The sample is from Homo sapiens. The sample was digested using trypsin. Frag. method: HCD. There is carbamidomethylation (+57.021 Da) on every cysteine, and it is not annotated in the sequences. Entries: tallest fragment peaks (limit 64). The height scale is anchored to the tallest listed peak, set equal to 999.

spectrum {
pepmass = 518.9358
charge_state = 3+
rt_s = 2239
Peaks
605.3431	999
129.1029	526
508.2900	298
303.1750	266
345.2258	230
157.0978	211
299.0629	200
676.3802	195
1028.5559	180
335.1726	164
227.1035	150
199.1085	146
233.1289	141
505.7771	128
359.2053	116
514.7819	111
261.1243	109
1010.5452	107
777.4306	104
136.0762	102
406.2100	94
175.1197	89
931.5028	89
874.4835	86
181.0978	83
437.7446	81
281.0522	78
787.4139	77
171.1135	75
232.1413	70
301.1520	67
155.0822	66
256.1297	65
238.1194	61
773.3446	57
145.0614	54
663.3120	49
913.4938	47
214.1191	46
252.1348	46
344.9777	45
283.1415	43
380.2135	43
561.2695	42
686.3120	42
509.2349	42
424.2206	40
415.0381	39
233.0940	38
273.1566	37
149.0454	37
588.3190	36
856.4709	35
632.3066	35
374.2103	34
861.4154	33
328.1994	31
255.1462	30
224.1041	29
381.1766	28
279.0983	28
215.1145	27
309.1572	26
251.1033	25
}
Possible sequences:
  GVGSPEPGPTAPYLGR (prob. 0.99)
Calculated monoisotopic mass: 1553.7838 Da
Matched intensity: 82%
Bond coverage: 13 of 15
From protein: Palmitoyltransferase ZDHHC5 (ZDHHC5, Q9C0B5)
Protein positions: 618-633
Taxon: Homo sapiens
Precursor neutral mass: 1553.786 Da
Stretches of unproven order: G1-V2, P5-E6
What each peak is:
mz,ion
129.1029,a2
136.0762,imm(Y)
145.0614,int(GS)
155.0822,int(PG)
157.0978,b2
171.1135,int(LG)
175.1197,y1
181.0978,int(PT-H2O)
199.1085,int(PT)
214.1191,b3
215.1145,y2-NH3
227.1035,int(PE)
232.1413,y2
233.1289,int(PY-CO)
238.1194,int(GPT-H2O)
252.1348,int(PGP)
256.1297,int(GPT)
261.1243,int(PY)
273.1566,a4
283.1415,b4-H2O
301.1520,b4
303.1750,y5^2
328.1994,y3-NH3
345.2258,y3
374.2103,int(PYL)
380.2135,y7-H2O^2
381.1766,int(PEPG)
424.2206,int(PGPTA)
437.7446,y8^2
505.7771,y10-H2O^2
508.2900,y4
509.2349,b6-H2O
514.7819,y10^2
588.3190,y5-NH3
605.3431,y5
663.3120,b8-H2O
676.3802,y6
777.4306,y7
856.4709,y8-H2O
861.4154,b10-H2O
874.4835,y8
913.4938,y9-H2O
931.5028,y9
1010.5452,y10-H2O
1028.5559,y10